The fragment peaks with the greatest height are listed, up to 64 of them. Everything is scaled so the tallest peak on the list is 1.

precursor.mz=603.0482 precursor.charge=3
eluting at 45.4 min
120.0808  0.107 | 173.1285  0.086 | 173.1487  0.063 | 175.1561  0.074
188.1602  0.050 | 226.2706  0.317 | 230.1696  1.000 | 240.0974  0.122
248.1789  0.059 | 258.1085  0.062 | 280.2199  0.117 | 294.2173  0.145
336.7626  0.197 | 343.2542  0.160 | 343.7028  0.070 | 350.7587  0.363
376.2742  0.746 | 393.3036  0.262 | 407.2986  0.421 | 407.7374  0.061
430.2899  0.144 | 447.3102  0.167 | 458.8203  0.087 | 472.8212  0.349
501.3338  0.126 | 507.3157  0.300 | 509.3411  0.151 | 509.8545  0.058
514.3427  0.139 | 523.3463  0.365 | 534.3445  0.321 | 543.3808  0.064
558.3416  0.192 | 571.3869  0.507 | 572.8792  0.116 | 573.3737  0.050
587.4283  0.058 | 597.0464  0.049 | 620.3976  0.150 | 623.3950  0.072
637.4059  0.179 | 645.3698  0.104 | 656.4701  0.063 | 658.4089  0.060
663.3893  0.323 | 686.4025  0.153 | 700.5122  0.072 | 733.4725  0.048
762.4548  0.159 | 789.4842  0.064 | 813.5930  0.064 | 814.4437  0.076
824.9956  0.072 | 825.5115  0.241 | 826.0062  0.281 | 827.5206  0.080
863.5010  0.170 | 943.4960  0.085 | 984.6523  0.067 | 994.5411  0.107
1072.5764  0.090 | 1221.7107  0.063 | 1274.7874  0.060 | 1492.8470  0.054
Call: [TMT6plex]-K[TMT6plex]LLMTVESAK[TMT6plex] (prob. 99%)
Bonds covered: 9 of 9
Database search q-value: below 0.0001
Taxon: Homo sapiens
Residues whose order the peaks leave open: none
Fragment matches: {"376.2742": "y1 +K[TMT6plex]", "447.3102": "y2 +A", "534.3445": "y3 +S", "663.3893": "y4 +E", "762.4548": "y5 +V", "863.5010": "y6 +T", "994.5411": "y7 +M", "587.4283": "b1 +[TMT6plex]-K[TMT6plex]", "294.2173": "b1^2", "700.5122": "b2 +L", "350.7587": "b2^2", "813.5930": "b3 +L", "407.2986": "b3^2", "472.8212": "b4^2 +M", "523.3463": "b5^2 +T", "572.8792": "b6^2 +V", "637.4059": "b7^2 +E", "430.2899": "y2-17", "645.3698": "y4-18", "514.3427": "b5-18^2", "597.0464": "p-18^3", "230.1696": "whole tag"}

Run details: Sampled organism(s): Homo sapiens. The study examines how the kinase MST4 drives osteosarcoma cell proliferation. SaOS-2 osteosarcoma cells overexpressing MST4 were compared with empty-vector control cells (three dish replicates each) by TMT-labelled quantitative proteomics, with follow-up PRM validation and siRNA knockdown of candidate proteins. Sample conditions: strain: SaOS-2; material: osteosarcoma cells; tmt mix: MST4 overexpression and empty vector control, three replicates each. Cleaved with trypsin. Data were collected with HCD fragmentation on Orbitrap Fusion.